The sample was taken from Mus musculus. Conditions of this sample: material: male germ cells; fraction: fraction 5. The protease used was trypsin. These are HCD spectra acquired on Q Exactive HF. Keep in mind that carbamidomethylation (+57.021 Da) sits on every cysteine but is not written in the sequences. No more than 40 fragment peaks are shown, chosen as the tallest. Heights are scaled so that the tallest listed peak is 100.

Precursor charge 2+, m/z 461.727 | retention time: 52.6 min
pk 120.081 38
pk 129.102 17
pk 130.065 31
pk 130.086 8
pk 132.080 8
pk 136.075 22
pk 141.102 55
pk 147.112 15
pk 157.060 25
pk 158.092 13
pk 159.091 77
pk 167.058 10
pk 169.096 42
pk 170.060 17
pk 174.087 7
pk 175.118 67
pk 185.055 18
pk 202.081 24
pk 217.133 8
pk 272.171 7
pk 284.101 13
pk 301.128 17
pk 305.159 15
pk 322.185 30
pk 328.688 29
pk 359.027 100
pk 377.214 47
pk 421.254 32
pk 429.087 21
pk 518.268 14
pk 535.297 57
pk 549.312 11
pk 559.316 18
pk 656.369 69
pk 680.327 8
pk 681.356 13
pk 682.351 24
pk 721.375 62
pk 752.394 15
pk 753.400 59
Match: SNWNVFR
Probability: 0.99
Chemical formula: C42H59N13O11 | Calculated monoisotopic mass: 921.4457 Da | Intensity explained: 39% | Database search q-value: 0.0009
Identified fragments: immonium F = 120.081 | y1-NH3 = 158.092 | immonium W = 159.091 | a2 = 174.087 | y1 = 175.118 | b2-NH3 = 185.055 | b2 = 202.081 | y2-NH3 = 305.159 | y2 = 322.185 | y3 = 421.254 | y4-NH3 = 518.268 | y4 = 535.297 | y5 = 721.375